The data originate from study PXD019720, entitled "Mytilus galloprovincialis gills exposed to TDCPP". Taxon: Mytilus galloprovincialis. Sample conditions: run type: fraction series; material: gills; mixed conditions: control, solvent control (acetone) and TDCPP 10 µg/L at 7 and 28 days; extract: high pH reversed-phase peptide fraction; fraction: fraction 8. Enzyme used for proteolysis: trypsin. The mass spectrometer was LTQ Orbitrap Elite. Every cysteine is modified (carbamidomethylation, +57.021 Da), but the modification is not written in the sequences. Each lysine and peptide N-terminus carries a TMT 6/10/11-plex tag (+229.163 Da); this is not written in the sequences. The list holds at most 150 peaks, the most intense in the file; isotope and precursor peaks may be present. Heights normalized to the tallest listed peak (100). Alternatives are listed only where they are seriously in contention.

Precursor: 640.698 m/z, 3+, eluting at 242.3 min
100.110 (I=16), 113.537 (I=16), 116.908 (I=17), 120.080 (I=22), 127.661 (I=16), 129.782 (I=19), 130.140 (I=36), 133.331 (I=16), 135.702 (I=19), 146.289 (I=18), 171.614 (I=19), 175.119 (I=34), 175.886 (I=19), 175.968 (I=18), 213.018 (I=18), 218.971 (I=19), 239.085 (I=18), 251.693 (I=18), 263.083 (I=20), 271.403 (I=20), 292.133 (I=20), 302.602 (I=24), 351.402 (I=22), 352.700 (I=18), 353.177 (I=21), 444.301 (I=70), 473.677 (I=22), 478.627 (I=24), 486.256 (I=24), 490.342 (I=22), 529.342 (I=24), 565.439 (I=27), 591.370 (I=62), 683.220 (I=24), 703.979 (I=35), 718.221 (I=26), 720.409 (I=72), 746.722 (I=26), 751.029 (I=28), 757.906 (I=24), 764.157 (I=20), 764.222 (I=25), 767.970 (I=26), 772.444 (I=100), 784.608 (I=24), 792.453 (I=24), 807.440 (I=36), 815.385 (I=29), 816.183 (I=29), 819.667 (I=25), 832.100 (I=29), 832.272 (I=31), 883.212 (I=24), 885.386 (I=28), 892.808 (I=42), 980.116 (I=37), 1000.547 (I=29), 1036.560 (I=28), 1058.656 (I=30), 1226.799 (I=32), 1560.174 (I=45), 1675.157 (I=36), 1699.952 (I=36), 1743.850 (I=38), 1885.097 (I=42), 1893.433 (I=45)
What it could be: {"TIFESLDIGWQLLR": "99%"}
Elemental formula: C87[13C]4H143N20[15N]O24
Share of listed intensity explained: 26%
Cleavages seen: 8 of 13
Order taken from the database: T1-I2, D7-I8, G9-W10, Q11-L13
Assigned peaks: y6 (772.444); b4 (720.409); b2 (444.301); b3 (591.370); reporter ion (130.140); b5 (807.440); y1 (175.119); y8 (1000.547); y4 (529.342); F immonium (120.080)